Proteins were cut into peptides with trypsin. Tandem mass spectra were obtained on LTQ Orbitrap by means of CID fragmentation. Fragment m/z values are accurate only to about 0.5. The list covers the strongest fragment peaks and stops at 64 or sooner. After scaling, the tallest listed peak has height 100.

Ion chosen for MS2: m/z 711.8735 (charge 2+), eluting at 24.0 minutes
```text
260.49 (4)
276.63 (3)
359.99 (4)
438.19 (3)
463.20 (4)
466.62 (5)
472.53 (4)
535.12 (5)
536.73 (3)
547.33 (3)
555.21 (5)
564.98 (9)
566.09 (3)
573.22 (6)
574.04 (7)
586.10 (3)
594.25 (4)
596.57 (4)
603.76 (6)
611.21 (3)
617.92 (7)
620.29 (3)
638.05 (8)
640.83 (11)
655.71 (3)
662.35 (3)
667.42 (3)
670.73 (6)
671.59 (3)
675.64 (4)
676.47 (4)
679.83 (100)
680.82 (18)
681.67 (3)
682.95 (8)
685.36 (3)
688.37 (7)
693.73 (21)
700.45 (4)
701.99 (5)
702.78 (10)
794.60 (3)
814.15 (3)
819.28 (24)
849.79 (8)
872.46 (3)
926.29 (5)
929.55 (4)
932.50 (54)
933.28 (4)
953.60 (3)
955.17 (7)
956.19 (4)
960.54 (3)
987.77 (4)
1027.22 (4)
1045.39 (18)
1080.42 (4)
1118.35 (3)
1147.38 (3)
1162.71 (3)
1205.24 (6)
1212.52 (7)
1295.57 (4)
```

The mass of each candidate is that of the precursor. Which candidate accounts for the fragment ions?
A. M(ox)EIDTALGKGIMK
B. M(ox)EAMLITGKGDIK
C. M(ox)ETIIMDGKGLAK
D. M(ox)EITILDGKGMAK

Chosen: C (M(ox)ETIIMDGKGLAK). Number of matched b and y ions: 4 for A, 6 for B, 11 for C and 8 for D.

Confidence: 99%
Fragment matches: 359.99 b(3)-H2O, 463.20 a(4), 564.98 y(11)-H2O++, 573.22 y(6), 586.10 b(5)-H2O, 638.05 y(12)++, 688.37 y(7), 702.78 precursor-H2O++, 819.28 y(8), 932.50 y(9), 1045.39 y(10)